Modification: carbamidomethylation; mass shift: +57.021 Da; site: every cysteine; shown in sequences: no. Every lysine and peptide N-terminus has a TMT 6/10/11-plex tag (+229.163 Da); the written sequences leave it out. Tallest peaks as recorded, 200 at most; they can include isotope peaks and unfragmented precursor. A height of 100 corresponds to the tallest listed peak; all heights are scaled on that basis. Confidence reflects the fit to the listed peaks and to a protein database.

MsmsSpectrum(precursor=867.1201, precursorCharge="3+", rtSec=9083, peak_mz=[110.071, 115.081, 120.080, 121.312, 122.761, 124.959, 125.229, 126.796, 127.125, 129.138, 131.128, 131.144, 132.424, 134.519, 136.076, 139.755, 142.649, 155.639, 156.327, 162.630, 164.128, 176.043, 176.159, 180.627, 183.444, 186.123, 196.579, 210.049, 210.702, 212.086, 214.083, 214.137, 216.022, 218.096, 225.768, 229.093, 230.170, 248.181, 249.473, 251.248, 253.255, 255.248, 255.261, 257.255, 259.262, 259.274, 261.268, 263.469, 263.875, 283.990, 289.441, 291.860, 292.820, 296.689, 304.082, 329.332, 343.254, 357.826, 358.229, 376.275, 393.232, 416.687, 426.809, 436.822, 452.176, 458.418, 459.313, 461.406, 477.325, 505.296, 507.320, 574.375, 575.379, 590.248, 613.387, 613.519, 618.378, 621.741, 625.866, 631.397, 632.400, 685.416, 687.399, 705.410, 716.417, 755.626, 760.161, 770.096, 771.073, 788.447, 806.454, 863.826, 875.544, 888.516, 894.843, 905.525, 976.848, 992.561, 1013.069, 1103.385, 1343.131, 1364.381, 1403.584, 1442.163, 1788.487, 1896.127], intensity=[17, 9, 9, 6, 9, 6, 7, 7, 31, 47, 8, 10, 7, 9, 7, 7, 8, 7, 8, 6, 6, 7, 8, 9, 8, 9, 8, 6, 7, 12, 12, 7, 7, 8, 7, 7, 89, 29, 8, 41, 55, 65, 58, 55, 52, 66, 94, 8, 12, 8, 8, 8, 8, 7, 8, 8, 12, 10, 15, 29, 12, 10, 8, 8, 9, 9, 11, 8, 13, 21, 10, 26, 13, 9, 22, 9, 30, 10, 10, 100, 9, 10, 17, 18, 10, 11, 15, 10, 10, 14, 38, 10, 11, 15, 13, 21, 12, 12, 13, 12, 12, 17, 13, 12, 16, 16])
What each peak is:
m/z 376.275: y1
m/z 477.325: y2
m/z 574.375: y3
m/z 631.397: y4
m/z 358.229: b1
m/z 505.296: b2
m/z 618.378: b3
m/z 705.410: b4
m/z 806.454: b5
m/z 905.525: b6
m/z 992.561: b7
m/z 459.313: y2-H2O
m/z 613.387: y4-H2O
m/z 687.399: b4-H2O
m/z 788.447: b5-H2O
m/z 229.093: int. GGN
m/z 120.080: immonium F
m/z 230.170: tag ion
m/z 127.125: reporter ion
m/z 129.138: reporter ion
m/z 131.144: reporter ion
m/z 575.379: y3 M+1
m/z 632.400: y4 M+1
Top hit: QFISTVSCGGNMLMNVGPTK
Confidence: 99%
Competing matches: nothing close
PTMs: only the fixed ones
Precursor error: +0.4 ppm
Intensity explained: 33%
Backbone bonds with an ion: 11 of 19
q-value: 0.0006
Neutral mass: 2598.338 Da

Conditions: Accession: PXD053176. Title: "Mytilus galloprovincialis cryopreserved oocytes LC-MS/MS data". Sampled organism(s): Mytilus galloprovincialis. Experimental condition: material: oocytes; multiplexed conditions: seawater control, DMSO 1.5 M, ethylene glycol 1.5 M, each cryoprotectant with flash freezing or monitored slow freezing; fraction: 8. Protease for the digest: trypsin. Measurements were performed with LTQ Orbitrap Elite as the instrument.